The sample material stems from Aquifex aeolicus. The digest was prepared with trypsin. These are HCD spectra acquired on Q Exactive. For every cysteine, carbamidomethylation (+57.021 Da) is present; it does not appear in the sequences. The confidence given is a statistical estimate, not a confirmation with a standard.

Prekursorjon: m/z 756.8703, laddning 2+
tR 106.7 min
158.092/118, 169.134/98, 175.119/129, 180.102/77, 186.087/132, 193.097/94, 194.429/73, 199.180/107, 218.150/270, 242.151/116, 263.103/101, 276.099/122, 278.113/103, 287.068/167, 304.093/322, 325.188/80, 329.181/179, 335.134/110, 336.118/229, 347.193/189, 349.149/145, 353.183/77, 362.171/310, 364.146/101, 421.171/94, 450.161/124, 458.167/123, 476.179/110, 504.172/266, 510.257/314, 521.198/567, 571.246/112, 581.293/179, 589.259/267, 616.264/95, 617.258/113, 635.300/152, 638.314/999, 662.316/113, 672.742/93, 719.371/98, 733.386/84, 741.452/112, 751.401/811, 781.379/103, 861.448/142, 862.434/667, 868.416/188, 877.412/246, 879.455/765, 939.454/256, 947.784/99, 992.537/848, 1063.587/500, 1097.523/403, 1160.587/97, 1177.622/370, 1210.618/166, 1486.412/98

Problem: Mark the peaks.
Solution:
m/z 158.09: internal-NA-CO
m/z 186.09: internal-NA
m/z 218.15: y2
m/z 242.15: internal-LQ
m/z 278.11: internal-YN
m/z 329.18: y3-H2O
m/z 335.13: internal-GYN
m/z 336.12: b3
m/z 347.19: y3
m/z 349.15: internal-YNA
m/z 421.17: internal-GAYE
m/z 450.16: b4
m/z 504.17: b5-NH3
m/z 510.26: y4
m/z 521.20: b5
m/z 581.29: y5
m/z 616.26: b6-H2O
m/z 617.26: b6-NH3
m/z 638.31: y6
m/z 733.39: y7-H2O
m/z 751.40: y7
m/z 861.45: y8-H2O
m/z 862.43: y8-NH3
m/z 879.46: y8
m/z 992.54: y9
m/z 1063.59: y10
m/z 1160.59: y11-NH3
m/z 1177.62: y11

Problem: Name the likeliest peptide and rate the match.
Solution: DGYNALQIGAYEAK - 0.99